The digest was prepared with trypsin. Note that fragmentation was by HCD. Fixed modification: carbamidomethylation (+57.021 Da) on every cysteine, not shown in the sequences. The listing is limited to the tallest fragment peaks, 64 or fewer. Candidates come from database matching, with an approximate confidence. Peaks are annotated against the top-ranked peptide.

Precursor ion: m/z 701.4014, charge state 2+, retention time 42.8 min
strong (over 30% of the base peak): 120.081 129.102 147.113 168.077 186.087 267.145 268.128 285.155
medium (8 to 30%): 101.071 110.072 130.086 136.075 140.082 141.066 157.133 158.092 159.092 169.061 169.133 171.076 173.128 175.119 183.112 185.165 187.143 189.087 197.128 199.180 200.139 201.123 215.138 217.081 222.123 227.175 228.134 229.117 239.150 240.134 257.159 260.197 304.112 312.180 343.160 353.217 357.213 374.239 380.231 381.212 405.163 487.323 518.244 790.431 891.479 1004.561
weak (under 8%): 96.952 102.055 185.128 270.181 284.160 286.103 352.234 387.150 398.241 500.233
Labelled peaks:
101.071  a1
129.102  y1-H2O
130.086  y1-NH3
147.113  y1
158.092  a2
168.077  b2-H2O
169.061  b2-NH3
171.076  internal-TS-H2O
186.087  b2
187.143  internal-LT-CO
189.087  internal-TS
197.128  internal-LT-H2O
199.180  internal-IL-CO
200.139  internal-LN-CO
201.123  internal-DL-CO
215.138  internal-LT
217.081  internal-TD
227.175  internal-IL
228.134  internal-LN
229.117  internal-DL
257.159  a3
260.197  y2
267.145  b3-H2O
268.128  b3-NH3
270.181  internal-GVI
285.155  b3
286.103  internal-STD-H2O
304.112  internal-STD
343.160  internal-DLN
357.213  y3-NH3
374.239  y3
380.231  b4-H2O
381.212  b4-NH3
398.241  b4
405.163  internal-TSTD
487.323  y4
790.431  y7
891.479  y8
1004.561  y9
Best hit: QGVILTSTDLNIK - 99%
Precursor error: +0.5 ppm
Share of listed intensity explained: 71%
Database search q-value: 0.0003
Order taken from the database: Q1-G2, S7-D9